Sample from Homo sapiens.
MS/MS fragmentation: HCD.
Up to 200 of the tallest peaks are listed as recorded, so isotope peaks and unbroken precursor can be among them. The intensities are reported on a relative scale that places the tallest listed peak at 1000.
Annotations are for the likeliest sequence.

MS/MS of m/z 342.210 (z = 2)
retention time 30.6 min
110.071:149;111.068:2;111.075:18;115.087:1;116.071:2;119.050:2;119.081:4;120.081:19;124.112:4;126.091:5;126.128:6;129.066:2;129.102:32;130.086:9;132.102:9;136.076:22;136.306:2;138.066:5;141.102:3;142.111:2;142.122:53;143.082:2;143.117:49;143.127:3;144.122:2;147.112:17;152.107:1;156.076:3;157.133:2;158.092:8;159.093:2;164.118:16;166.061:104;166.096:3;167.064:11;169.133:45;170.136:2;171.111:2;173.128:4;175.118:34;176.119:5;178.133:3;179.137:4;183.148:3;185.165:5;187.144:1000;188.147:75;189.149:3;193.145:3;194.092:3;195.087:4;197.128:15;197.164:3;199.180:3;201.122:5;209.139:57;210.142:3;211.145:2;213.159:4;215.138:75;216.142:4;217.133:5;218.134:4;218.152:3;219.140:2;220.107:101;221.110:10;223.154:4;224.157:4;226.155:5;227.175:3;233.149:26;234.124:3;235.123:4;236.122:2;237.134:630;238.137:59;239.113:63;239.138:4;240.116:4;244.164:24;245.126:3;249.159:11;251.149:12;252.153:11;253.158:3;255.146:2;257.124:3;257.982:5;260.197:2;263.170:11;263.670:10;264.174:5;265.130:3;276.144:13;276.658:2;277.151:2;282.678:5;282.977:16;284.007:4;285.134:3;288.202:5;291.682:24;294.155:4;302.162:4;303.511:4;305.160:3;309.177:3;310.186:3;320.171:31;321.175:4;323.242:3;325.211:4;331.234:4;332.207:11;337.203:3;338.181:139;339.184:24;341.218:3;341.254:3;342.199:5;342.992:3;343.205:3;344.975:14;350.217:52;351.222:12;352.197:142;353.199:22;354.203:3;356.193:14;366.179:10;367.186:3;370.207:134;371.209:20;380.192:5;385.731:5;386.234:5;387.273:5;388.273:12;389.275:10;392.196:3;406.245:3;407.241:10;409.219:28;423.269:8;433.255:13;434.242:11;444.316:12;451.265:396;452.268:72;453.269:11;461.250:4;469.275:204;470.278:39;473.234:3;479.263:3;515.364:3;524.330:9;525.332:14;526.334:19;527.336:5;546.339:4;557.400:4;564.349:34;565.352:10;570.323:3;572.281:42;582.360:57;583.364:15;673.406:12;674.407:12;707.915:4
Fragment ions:
H immonium: 110.071
H immonium 13C: 111.075
y1: 132.102
internal-IV-CO: 185.165
a2: 187.144
a2 13C: 188.147
a2 13C2: 189.149
b2-H2O: 197.128
internal-VH-CO: 209.139
internal-VH-CO 13C: 210.142
internal-IV: 213.159
b2: 215.138
b2 13C: 216.142
b4-H2O 2+: 217.133
y2: 233.149
internal-VH: 237.134
internal-VH 13C: 238.137
internal-HT: 239.113
internal-VH 13C2: 239.138
internal-HT 13C: 240.116
b5 2+: 276.658
y5-H2O 2+: 282.678
y5 2+: 291.682
internal-VHT-H2O: 320.171
internal-VHT-H2O 13C: 321.175
internal-VHT: 338.181
internal-VHT 13C: 339.184
internal-IVH: 350.217
internal-IVH 13C: 351.222
y3-H2O: 352.197
y3-H2O 13C: 353.199
y3-H2O 13C2: 354.203
y3: 370.207
y3 13C: 371.209
a4: 423.269
b4-H2O: 433.255
b4: 451.265
b4 13C: 452.268
b4 13C2: 453.269
y4: 469.275
y4 13C: 470.278
y5-H2O: 564.349
y5-H2O 13C: 565.352
y5: 582.360
y5 13C: 583.364
Possible identities: {"TIVHTL": "90%"}
Monoisotopic mass: 682.4014 Da; Matched intensity: 76%; Backbone bonds with an ion: 5 of 5; Protein: Large ribosomal subunit protein uL22m (MRPL22, Q9NWU5); Measured neutral mass: 682.405 Da; Order not fixed by the main ion series: none